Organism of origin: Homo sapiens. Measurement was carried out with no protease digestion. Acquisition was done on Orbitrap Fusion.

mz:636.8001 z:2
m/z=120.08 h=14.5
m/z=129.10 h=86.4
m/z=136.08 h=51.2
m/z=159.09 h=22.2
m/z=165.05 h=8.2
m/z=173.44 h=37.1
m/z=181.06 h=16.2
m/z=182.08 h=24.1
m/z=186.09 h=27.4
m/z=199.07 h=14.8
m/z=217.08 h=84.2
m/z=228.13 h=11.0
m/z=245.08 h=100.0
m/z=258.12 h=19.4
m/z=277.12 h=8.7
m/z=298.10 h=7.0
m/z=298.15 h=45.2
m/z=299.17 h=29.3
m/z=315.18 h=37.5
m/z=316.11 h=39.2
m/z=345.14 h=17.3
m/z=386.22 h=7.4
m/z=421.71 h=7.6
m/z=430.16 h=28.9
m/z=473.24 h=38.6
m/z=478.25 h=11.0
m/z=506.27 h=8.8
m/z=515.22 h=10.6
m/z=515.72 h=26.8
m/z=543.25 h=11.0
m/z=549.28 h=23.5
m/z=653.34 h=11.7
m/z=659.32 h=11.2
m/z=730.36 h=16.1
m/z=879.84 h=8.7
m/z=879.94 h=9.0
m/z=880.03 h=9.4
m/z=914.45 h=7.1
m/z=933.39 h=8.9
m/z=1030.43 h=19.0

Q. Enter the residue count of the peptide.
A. 10 residues long.

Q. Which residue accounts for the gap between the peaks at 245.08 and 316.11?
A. A residue mass of 71.04, that of alanine (A), matches the observed gap of 71.03.

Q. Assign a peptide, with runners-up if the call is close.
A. DEANIAWKYY
Confidence: almost certain, 99%

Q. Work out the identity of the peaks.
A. 136.08 imm(Y), 159.09 imm(W), 182.08 y1, 186.09 AN internal, 217.08 a2, 228.13 NI internal, 245.08 b2, 258.12 AW internal, 298.10 b3-H2O, 299.17 ANI internal, 315.18 WK internal, 316.11 b3, 345.14 y2, 386.22 AWK internal, 430.16 b4, 473.24 y3, 478.25 WKY internal, 543.25 b5, 549.28 AWKY internal, 659.32 y4, 730.36 y5

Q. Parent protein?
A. Mediator of RNA polymerase II transcription subunit 13 (MED13, Q9UHV7), residues 609 to 618.